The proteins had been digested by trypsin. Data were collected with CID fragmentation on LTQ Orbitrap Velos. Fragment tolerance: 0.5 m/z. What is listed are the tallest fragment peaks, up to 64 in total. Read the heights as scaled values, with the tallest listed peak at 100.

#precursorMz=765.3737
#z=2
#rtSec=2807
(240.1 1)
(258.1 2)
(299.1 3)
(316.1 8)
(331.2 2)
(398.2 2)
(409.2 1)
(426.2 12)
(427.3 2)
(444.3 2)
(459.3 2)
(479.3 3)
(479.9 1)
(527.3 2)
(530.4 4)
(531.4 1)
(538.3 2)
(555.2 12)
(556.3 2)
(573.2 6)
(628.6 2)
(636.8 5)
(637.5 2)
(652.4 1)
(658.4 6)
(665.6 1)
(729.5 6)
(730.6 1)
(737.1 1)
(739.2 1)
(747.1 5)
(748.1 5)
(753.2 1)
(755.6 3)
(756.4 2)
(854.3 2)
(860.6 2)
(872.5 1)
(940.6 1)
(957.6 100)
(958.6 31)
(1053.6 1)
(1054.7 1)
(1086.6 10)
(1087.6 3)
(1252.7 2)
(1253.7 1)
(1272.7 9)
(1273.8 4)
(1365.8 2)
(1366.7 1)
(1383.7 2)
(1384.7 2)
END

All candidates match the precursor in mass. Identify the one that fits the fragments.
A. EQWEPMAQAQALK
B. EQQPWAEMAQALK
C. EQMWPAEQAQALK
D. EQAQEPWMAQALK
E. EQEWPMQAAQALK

A (EQWEPMAQAQALK).

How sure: 99%
Matched peaks:
y3 331.2
b3-H2O 426.2
y4 459.3
y9^2 479.3
y5 530.4
y5 iso1 531.4
b4-H2O 555.2
b4 573.2
y11^2 636.8
y6 658.4
y7 729.5
y7 iso1 730.6
y9 957.6
y9 iso1 958.6
y10 1086.6
y10 iso1 1087.6
b11-H2O 1252.7
b11-H2O iso1 1253.7
y11 1272.7
y11 iso1 1273.8